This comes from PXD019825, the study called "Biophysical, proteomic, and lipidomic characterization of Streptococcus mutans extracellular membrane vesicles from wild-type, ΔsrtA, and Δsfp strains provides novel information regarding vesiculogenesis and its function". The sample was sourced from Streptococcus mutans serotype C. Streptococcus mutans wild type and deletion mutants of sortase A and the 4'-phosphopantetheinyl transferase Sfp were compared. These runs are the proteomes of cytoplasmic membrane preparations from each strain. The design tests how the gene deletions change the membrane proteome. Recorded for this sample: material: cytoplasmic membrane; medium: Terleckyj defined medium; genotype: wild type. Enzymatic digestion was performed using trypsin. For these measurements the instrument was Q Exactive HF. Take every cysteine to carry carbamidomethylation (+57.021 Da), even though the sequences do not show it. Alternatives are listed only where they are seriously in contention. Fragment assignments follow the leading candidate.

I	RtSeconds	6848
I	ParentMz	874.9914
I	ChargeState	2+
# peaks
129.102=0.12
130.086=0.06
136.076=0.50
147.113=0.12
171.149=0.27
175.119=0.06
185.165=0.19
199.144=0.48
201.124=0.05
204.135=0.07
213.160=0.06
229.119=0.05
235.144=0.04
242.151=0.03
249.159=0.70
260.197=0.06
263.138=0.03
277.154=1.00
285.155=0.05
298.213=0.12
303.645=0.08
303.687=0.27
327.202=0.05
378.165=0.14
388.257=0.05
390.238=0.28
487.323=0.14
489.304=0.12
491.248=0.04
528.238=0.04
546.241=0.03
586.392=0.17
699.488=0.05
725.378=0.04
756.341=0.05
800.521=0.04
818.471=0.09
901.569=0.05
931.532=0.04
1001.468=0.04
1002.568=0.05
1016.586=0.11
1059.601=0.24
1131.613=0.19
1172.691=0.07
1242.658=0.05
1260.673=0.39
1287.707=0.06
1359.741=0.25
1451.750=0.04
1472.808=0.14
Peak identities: y(1)-H2O 129.102, y(1)-NH3 130.086, imm(Y) 136.076, y(1) 147.113, int. LV-CO 185.165, int. VE-CO 201.124, int. LV 213.160, int. VE 229.119, a(2) 249.159, y(2) 260.197, b(2) 277.154, int. IVN 327.202, b(3) 390.238, y(4) 487.323, b(4) 489.304, y(5) 586.392, y(6) 699.488, y(7) 800.521, y(8) 901.569, y(9) 1016.586, y(10) 1131.613, y(11)-H2O 1242.658, y(11) 1260.673, y(12) 1359.741, y(13) 1472.808
Suggested sequence: IYLVEDDTTIVNLLK (very high, 99%)
Elemental formula: C80H133N17O26
Precursor mass error: +4.3 ppm
Bond coverage: 12 of 14
Precursor neutral mass: 1747.968 Da
Apparently also in the isolation window: VVVYDLGALDTITALGK, charge 2, m/z 874.49; its peaks: b(2) 199.144, y(2) 204.135, b(3) 298.213, y(4) 388.257, y(11) 1059.601, y(12) 1172.691, y(13) 1287.707